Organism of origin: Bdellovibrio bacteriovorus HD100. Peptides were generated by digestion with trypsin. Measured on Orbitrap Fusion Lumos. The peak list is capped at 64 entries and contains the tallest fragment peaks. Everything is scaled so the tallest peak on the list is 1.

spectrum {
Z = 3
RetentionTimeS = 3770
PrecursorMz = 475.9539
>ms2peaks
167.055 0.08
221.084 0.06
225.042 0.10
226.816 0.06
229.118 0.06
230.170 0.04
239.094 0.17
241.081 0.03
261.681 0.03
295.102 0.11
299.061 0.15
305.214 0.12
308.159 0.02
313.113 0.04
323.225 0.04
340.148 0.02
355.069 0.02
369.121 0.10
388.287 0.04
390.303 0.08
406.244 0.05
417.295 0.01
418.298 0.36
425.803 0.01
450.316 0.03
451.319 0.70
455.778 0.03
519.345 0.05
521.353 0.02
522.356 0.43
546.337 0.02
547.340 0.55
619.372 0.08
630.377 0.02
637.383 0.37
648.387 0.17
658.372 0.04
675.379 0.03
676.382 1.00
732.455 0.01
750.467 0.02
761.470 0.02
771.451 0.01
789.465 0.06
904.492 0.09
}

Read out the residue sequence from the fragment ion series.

Precursor m/z = 475.9539, charge = 3+, neutral mass = 1424.840 Da.

In the y series, reading runs from the C-terminus and begins at water plus a proton (19.018):
y1 451.319: +432.301 = K(+304.21)
y2 522.356: +71.037 = A
y3 637.383: +115.027 = D
y4 750.467: +113.084 = L/I
Gap between the last y ion and the whole peptide (MH+): 675.38 = a stretch that the mass alone does not identify

Stepping through the b ions from the N-terminus, beginning from a proton (1.007):
b1 418.298: +417.291 = L/I with the terminal +304.21
b2 547.340: +129.042 = E
b3 676.382: +129.042 = E
b4 789.465: +113.083 = L/I
b5 904.492: +115.027 = D
Whole peptide (MH+, less water) minus the last b ion: 503.34 = tentatively A + K(+304.21), order unknown

Peptide: (tmtpro)-LEELDAK(tmtpro) | calculated mass: 1424.837 Da. The steps do not tell L from I, so the letters chosen there are not shown by the ladders.

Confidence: very high, 99%
Labelled peaks:
676.382 → b3
451.319 → y1
547.340 → b2
522.356 → y2
637.383 → y3
418.298 → b1
648.387 → a3
305.214 → cleaved tag
904.492 → b5
619.372 → y3-H2O
390.303 → a1
789.465 → b4
229.118 → int(LD)
519.345 → a2
658.372 → b3-H2O
261.681 → y2++
761.470 → a4
750.467 → y4
732.455 → y4-H2O
771.451 → b4-H2O